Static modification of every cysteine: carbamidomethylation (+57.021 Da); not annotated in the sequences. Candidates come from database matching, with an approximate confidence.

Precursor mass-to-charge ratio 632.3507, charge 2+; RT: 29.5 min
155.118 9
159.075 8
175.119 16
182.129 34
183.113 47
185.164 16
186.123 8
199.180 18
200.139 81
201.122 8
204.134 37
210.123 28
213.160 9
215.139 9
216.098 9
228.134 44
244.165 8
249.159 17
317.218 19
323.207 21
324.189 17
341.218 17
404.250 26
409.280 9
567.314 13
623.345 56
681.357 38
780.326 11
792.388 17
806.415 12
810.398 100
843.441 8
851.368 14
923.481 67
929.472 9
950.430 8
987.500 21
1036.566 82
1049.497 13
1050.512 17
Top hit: QVLIENYSLGK
Confidence in the match: secure
Elemental formula: C57H94N14O18 | Error: -0.2 ppm | Explained intensity: 76% | Backbone bonds with an ion: 8 of 10 | Order not fixed by the main ion series: Q1-V2, G10-K11
Matched peaks:
155.118 9 unassigned
159.075 8 unassigned
175.119 16 unassigned
182.129 34 unassigned
183.113 47 internal SL-18
185.164 16 internal VL-28
186.123 8 y2-18
199.180 18 unassigned
200.139 81 a2
201.122 8 internal SL
204.134 37 y2
210.123 28 b2-18
213.160 9 internal VL
215.139 9 unassigned
216.098 9 unassigned
228.134 44 b2
244.165 8 unassigned
249.159 17 unassigned
317.218 19 y3
323.207 21 b3-18
324.189 17 b3-17
341.218 17 b3
404.250 26 y4
409.280 9 unassigned
567.314 13 y5
623.345 56 p-18(2+)
681.357 38 y6
780.326 11 unassigned
792.388 17 y7-18
806.415 12 unassigned
810.398 100 y7
843.441 8 unassigned
851.368 14 unassigned
923.481 67 y8
929.472 9 b8-18
950.430 8 unassigned
987.500 21 unassigned
1036.566 82 y9
1049.497 13 unassigned
1050.512 17 unassigned

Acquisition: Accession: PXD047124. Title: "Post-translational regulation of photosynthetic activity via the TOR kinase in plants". This sample is of Nicotiana benthamiana origin. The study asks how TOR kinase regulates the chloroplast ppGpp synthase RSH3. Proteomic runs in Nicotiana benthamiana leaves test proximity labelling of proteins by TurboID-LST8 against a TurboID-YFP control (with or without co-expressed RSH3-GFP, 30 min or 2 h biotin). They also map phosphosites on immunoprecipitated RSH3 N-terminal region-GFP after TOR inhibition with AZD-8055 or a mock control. The proteins underwent trypsin digestion. The peptide ions were fragmented by HCD; the mass spectrometer was Q Exactive.